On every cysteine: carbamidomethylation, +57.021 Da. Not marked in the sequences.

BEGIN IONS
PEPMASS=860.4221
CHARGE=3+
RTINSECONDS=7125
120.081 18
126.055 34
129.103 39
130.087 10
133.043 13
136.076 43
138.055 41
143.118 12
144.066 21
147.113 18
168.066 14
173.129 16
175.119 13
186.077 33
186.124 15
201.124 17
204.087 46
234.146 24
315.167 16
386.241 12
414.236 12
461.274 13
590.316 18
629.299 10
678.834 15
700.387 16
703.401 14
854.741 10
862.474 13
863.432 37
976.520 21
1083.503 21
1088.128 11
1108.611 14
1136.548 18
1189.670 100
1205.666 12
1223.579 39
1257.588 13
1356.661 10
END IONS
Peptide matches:
1) LSNVYVSHNENVSCLCIENISK (firm)
Modified residues: only the fixed ones
Theoretical neutral mass: 2578.2156 Da
Bond coverage: 13 of 21
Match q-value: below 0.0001
Neutral mass: 2578.244 Da
Peaks accounted for: y1 (147.113); y2 (234.146); y4 (461.274); y5 (590.316); y6 (703.401); y7 (863.432); y8 (976.520); y9 (1136.548); y10 (1223.579); y18(2+) (1083.503); b2 (201.124); b3 (315.167); b4 (414.236); b11 (1257.588); b11(2+) (629.299); b12 (1356.661); b12(2+) (678.834); y1-H2O (129.103); y1-NH3 (130.087); a2 (173.129); a4 (386.241); p-NH3(3+) (854.741); imm. C(cam) (133.043); imm. Y (136.076)

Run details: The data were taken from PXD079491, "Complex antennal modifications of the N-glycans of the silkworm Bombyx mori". The sample analysed here came from Bombyx mori. The sample: extract: HILIC glycopeptide enrichment, trypsin in-solution digest. Enzyme used for proteolysis: trypsin. Fragmentation by HCD; spectra measured on Q Exactive HF.